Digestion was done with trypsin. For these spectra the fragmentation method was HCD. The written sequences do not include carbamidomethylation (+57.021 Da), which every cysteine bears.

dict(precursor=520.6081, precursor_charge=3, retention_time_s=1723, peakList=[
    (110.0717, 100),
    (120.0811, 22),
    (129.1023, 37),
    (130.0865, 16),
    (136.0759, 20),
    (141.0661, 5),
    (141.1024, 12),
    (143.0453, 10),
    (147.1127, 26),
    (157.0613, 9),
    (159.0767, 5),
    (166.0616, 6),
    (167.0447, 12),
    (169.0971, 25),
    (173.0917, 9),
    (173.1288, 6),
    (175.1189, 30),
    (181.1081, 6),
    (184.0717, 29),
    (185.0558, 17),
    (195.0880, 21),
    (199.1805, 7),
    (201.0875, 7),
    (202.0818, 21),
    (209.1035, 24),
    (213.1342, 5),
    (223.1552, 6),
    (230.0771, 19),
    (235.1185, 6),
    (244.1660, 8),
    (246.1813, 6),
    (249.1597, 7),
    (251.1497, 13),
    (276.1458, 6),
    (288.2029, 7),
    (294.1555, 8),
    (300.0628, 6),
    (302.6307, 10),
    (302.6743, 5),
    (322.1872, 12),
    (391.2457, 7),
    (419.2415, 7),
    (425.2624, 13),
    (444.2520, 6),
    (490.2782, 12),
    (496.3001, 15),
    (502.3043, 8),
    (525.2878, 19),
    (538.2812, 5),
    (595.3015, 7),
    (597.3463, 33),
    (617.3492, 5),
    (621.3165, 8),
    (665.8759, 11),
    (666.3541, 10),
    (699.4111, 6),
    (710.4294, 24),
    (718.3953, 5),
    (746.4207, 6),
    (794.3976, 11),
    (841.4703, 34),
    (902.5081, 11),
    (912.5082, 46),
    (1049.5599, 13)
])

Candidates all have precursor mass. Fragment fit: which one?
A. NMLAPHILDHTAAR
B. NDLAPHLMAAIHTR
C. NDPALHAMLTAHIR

Candidate C: NDPALHAMLTAHIR. Looking at matched b and y ions, we get 1 for A, 7 for B and 14 for C.

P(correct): 0.99
Peak annotations:
  175.12 y1
  288.20 y2
  425.26 y3
  213.13 y3 2+
  496.30 y4
  597.35 y5
  710.43 y6
  841.47 y7
  912.51 y8
  1049.56 y9
  525.29 y9 2+
  617.35 y11 2+
  665.88 y12 2+
  444.25 y12 3+
  230.08 b2
  202.08 a2
  141.10 PA-CO internal
  169.10 PA internal
  173.09 TA internal
  181.11 HA-CO internal
  209.10 HA internal
  223.16 LH-CO internal
  251.15 LH internal
  322.19 ALH internal
  419.24 PALH internal
  490.28 PALHA internal
  621.32 PALHAM internal
  110.07 immonium H